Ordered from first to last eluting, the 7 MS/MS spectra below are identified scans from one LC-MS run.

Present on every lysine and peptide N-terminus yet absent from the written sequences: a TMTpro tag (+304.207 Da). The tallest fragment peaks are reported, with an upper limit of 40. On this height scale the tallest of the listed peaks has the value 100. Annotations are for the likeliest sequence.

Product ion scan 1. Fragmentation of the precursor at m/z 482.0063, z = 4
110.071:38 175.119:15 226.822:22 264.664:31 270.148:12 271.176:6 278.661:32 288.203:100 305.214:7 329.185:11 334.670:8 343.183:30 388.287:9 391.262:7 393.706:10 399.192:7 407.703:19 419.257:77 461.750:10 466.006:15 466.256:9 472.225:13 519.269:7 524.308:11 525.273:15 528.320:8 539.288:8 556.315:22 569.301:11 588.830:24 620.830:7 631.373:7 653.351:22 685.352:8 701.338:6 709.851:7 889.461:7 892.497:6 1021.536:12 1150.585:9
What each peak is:
mz,ion
175.119,y1
288.203,y2
620.830,y7++
419.257,b1
556.315,b2
278.661,b2++
685.352,b3
343.183,b3++
407.703,b4++
472.225,b5++
271.176,y2-NH3
588.830,y7-CH4SO++
539.288,b2-NH3
270.148,b2-NH3++
334.670,b3-NH3++
399.192,b4-NH3++
391.262,a1
528.320,a2
466.006,p-CH4SO++++
110.071,H immonium
305.214,intact tag
466.256,p-CH4SO++++ 13C
Top hit: NHEEEM(ox)KDLR [99%]
Modifications: oxidation on M6 | Molecular formula: C68[13C]14H135N19[15N]4O27S | Observed mass: 1923.996 Da

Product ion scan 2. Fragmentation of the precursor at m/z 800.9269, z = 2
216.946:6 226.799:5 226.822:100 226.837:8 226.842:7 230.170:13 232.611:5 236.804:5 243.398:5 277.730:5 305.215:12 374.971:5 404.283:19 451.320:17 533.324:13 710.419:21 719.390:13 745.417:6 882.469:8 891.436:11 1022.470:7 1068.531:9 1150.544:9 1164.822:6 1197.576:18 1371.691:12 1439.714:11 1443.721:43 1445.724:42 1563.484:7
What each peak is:
mz,ion
451.320,y1
710.419,y3
882.469,y5
1068.531,y7
1197.576,y8
404.283,b1
533.324,b2
719.390,b4
891.436,b6
1022.470,b7
1150.544,b8
305.215,intact tag
Top hit: VEGEGDMQK [99%]
Modifications: only the fixed ones | Molecular formula: C55[13C]14H115N13[15N]4O23S | Observed mass: 1599.839 Da

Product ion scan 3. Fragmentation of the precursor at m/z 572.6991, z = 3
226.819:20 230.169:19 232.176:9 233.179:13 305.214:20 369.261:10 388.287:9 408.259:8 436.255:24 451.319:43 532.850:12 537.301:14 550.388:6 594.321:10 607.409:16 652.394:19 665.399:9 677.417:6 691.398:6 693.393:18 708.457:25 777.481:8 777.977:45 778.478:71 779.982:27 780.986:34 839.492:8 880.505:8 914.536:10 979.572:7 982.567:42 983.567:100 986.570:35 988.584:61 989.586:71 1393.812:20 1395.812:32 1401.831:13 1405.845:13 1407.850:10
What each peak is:
mz,ion
451.319,y1
652.394,y3
880.505,y5
979.572,y6
369.261,b1++
532.850,b4++
305.214,intact tag
Top hit: KVLDSNK [90%]
Modifications: only the fixed ones | Molecular formula: C58[13C]21H137N13[15N]6O21 | Observed mass: 1715.075 Da

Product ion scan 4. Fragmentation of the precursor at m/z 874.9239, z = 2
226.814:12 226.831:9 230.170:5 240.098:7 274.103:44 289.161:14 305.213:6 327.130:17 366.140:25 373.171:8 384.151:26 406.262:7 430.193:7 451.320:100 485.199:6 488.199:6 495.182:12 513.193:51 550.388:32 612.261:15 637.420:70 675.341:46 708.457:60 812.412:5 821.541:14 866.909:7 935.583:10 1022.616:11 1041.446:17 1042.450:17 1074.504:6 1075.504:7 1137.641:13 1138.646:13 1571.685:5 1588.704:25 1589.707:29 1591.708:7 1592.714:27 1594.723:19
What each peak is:
mz,ion
289.161,y2
675.341,y6
406.262,b1
812.412,b4
1074.504,b6
305.213,intact tag
1075.504,b6 13C
Top hit: TYNEFDGSLENR [90%]
Modifications: only the fixed ones | Molecular formula: C69[13C]7H114N18[15N]2O27 | Observed mass: 1747.833 Da

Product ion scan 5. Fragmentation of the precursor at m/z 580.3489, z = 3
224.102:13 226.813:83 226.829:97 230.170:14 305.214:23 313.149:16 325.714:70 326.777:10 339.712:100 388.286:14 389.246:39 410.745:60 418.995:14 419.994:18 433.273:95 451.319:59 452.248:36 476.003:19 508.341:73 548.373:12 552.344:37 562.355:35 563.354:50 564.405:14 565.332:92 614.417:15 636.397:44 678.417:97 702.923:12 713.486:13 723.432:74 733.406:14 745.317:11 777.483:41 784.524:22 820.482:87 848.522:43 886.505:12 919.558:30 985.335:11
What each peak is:
mz,ion
451.319,y1
508.341,y2
636.397,y4
723.432,y5
820.482,y6
410.745,y6++
452.248,b1
565.332,b2
678.417,b3
777.483,b4
848.522,b5
919.558,b6
562.355,y3-NH3
614.417,b3-CH4SO
713.486,b4-CH4SO
784.524,b5-CH4SO
313.149,int. APSG
305.214,intact tag
Top hit: M(ox)IIVAAPSGAGK [99%]
Modifications: oxidation on M1 | Molecular formula: C65[13C]14H137N15[15N]4O21S | Observed mass: 1738.025 Da

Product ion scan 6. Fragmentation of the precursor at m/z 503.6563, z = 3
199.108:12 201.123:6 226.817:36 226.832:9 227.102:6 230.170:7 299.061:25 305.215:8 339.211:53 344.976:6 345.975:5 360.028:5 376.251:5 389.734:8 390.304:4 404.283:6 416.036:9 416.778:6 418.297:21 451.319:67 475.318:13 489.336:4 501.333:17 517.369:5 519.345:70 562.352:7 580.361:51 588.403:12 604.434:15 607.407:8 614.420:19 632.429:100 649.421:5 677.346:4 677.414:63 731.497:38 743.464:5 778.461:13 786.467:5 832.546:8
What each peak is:
mz,ion
451.319,y1
580.361,y2
677.414,y3
339.211,y3++
778.461,y4
389.734,y4++
418.297,b1
519.345,b2
632.429,b3
731.497,b4
832.546,b5
562.352,y2-H2O
501.333,b2-H2O
614.420,b3-H2O
390.304,a1
604.434,a3
199.108,int. TP
201.123,int. VT
227.102,int. PE
305.215,intact tag
Top hit: LTIVTPEK [99%]
Modifications: only the fixed ones | Molecular formula: C57[13C]14H123N11[15N]4O19 | Observed mass: 1507.947 Da

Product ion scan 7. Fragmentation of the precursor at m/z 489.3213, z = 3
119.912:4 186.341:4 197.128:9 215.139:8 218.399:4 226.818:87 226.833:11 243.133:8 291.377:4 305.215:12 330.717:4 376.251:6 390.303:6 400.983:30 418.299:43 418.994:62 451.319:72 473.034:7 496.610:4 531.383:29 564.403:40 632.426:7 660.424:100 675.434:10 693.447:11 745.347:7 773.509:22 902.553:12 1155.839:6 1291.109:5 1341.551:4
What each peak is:
mz,ion
451.319,y1
564.403,y2
693.447,y3
418.299,b1
531.383,b2
660.424,b3
773.509,b4
902.553,b5
675.434,y3-H2O
390.303,a1
632.426,a3
215.139,int. LE-CO
243.133,int. LE
305.215,intact tag
Top hit: ILEIELK [99%]
Modifications: only the fixed ones | Molecular formula: C56[13C]14H122N10[15N]4O18 | Observed mass: 1464.942 Da

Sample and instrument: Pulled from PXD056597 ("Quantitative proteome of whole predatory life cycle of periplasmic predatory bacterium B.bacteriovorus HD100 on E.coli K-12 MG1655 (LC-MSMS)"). The sample derives from Bdellovibrio bacteriovorus HD100. Experimental condition: strain: HD100 and K-12 MG1655; material: cell pellet; genotype: wild type; medium: Ca/HEPES buffer. The enzyme used for digestion was trypsin. MS/MS acquired on Orbitrap Fusion Lumos.